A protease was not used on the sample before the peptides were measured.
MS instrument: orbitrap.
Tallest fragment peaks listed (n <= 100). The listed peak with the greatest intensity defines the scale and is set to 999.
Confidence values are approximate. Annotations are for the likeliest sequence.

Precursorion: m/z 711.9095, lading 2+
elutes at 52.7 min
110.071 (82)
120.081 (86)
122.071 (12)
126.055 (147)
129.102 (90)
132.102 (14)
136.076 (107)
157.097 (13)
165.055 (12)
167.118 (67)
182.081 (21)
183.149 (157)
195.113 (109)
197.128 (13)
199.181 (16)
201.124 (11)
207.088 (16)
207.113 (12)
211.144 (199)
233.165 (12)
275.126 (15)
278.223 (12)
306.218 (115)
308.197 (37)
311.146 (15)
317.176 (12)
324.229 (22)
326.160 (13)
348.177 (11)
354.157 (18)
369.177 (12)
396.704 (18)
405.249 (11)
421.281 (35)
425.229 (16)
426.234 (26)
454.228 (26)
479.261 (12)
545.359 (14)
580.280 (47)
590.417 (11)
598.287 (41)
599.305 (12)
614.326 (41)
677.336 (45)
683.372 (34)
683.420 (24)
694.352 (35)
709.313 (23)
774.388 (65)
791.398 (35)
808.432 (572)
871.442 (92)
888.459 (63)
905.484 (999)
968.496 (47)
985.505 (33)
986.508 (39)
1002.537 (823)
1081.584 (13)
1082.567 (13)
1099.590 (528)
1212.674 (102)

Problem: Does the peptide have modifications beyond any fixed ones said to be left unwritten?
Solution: Nope.

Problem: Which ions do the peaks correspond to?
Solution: y1 = 132.102; internal PP-28 = 167.118; a2 = 183.149; internal PP = 195.113; b2 = 211.144; b3-18 = 306.218; internal PLP = 308.197; b3 = 324.229; internal PLPP = 405.249; b4 = 421.281; internal PPRGGD = 580.280; y6 = 614.326; y7-17 = 694.352; y8-17 = 791.398; y8 = 808.432; y9-17 = 888.459; y9 = 905.484; y10-17 = 985.505; y10-17 iso1 = 986.508; y10 = 1002.537; y11-18 = 1081.584; y11-17 = 1082.567; y11 = 1099.590; y12 = 1212.674

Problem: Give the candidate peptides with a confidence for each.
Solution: LPLPPPPPPRGGDL
Estimated confidence: 99%